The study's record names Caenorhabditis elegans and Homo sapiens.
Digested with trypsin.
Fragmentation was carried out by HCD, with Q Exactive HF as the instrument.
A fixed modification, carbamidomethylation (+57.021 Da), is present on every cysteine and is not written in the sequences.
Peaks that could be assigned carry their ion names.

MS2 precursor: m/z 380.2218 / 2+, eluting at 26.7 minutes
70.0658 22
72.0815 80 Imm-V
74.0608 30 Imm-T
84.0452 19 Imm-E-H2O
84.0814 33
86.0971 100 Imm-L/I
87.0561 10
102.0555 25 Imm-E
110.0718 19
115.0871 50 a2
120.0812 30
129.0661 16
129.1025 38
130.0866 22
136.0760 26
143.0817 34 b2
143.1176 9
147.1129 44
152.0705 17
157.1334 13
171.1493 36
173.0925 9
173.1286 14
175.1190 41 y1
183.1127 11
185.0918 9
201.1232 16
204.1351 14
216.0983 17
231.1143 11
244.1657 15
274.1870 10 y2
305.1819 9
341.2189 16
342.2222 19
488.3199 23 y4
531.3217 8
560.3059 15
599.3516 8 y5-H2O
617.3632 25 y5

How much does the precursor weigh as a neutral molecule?
Neutral mass: 758.429 Da; formula: (m/z − 1.00728) × 2.

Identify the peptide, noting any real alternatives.
AAETLVR
Estimated confidence: probable, 95%

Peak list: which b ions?
b2.

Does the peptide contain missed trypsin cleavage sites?
No missed cleavages.